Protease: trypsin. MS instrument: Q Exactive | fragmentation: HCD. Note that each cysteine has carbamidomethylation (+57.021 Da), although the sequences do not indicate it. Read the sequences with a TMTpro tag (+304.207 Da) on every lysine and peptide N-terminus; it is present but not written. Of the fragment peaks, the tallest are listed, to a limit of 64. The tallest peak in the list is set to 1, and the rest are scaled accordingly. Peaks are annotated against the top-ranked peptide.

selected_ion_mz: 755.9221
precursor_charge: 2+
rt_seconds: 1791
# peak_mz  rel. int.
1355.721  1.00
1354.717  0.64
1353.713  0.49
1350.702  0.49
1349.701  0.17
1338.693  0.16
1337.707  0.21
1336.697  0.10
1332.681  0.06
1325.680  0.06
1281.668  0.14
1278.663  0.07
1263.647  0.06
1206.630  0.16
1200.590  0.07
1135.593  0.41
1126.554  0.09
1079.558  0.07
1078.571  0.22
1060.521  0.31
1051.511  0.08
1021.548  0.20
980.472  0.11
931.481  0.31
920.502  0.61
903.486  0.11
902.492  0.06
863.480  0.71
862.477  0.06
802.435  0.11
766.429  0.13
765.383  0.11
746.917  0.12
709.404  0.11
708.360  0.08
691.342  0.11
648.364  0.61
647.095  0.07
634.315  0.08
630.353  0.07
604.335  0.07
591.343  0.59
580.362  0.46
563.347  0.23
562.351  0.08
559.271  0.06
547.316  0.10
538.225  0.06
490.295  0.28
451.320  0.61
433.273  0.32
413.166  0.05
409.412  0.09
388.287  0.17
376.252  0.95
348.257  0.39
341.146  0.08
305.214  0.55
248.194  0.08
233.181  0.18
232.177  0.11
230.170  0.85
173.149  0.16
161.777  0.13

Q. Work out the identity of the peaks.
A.
- 376.252: b1
- 863.480: y5
- 920.502: y6
- 451.320: y1
- 648.364: b5
- 591.343: b4
- 305.214: intact tag
- 580.362: y2
- 1135.593: y9
- 348.257: a1
- 433.273: b2
- 1060.521: b9
- 931.481: b8
- 490.295: b3
- 563.347: a4
- 1078.571: y8
- 1021.548: y7
- 766.429: y4
- 746.917: parent-H2O++
- 802.435: b7
- 709.404: y3
- 903.486: a8
- 562.351: y2-H2O
- 341.146: int(GPGE)
- 630.353: b5-H2O
- 902.492: y6-H2O
- 413.166: int(PGEE)

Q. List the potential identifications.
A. AGGTGPGEEK (0.99)